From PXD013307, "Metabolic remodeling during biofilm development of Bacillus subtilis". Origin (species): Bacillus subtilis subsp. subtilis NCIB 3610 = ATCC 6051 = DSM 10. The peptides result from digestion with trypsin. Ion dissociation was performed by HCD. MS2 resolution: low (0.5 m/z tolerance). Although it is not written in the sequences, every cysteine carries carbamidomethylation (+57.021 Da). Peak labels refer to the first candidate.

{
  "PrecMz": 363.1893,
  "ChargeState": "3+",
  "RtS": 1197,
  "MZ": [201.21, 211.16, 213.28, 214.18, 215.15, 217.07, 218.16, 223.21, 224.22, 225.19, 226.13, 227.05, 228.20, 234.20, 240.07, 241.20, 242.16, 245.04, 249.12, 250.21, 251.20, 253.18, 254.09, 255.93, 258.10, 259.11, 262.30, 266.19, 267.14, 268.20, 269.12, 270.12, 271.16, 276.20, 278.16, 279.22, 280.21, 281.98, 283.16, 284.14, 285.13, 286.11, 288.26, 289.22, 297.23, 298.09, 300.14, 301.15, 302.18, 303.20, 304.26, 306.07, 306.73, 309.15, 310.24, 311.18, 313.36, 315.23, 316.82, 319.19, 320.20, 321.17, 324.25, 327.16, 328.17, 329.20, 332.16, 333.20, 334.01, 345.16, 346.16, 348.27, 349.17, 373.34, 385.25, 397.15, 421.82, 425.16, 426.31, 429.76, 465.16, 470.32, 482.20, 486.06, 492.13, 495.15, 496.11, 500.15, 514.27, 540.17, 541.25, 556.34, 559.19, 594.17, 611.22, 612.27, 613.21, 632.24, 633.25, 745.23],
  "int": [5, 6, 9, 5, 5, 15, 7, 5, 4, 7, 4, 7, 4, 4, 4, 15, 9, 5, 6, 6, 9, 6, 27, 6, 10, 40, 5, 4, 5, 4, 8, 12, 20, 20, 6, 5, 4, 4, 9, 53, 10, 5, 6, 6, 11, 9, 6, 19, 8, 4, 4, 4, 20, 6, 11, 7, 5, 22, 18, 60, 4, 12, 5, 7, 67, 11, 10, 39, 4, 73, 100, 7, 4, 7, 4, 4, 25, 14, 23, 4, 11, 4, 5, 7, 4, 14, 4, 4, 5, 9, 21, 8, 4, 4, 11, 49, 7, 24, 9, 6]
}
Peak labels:
332.16: y3 +NAK
495.15: y4 +Y
632.24: y5 +H
316.82: y5^2
421.82: y7^2 +PI
465.16: y8^2 +S
297.23: b6^2
315.23: y3-17 or a4
496.11: y4 M+1
633.25: y5 M+1
Rank 1: SASPIHYNAK - 90%
PTMs: none
Molecular formula: C48H74N14O15
Calculated mass: 1086.5458 Da
Intensity explained: 12%
Cleavages seen: 5 of 9
Taxon: Bacillus subtilis
Residues whose order the peaks leave open: S1-A2, P4-I5, N8-K10